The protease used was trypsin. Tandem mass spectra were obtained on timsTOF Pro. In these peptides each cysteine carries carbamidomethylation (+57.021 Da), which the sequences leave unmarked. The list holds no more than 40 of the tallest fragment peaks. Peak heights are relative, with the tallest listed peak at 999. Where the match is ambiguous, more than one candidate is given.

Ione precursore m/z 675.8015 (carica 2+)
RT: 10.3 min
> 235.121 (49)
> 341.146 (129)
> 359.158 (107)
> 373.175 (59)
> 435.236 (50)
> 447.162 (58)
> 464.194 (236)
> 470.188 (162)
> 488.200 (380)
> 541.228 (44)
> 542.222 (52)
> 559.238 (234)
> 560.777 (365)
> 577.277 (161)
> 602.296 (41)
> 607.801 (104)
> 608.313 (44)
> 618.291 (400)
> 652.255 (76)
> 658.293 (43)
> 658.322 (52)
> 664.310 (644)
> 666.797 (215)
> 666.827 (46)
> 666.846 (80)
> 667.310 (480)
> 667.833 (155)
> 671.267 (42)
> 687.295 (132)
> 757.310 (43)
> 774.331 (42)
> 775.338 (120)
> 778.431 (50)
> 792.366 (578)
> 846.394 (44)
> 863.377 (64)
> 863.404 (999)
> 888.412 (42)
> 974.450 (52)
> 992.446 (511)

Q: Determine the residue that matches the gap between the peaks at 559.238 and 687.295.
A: The difference is 128.057, which corresponds to glutamine (Q), residue mass 128.059.

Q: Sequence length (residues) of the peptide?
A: It has 11 residues.

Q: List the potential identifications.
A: DDKEAQSICER
Confidence: 99%

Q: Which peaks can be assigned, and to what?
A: y7 (863.40), y5 (664.31), y6 (792.37), y8 (992.45), y10++ (618.29), b4 (488.20), y9++ (560.78), y3 (464.19), b5 (559.24), precursor-H2O++ (666.80), b4-H2O (470.19), y4 (577.28), b6 (687.30), b3-H2O (341.15), y6-NH3 (775.34), b3 (359.16), internal DKE (373.18), y3-NH3 (447.16), y8-H2O (974.45), b5-H2O (541.23), b7-NH3 (757.31), b7 (774.33)

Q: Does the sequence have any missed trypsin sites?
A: missed=1; after K3.

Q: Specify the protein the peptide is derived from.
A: AP complex subunit beta (XAT740_LOCUS27647, A0A815BT83, Adineta ricciae), residues 229 to 239 (not unique: other genes encoding it, 13).

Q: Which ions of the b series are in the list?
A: b3, b4, b5, b6 and b7.

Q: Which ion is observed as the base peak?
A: The m/z 863.404 peak is y7, meaning the last 7 residues (AQSICER), charge 1+.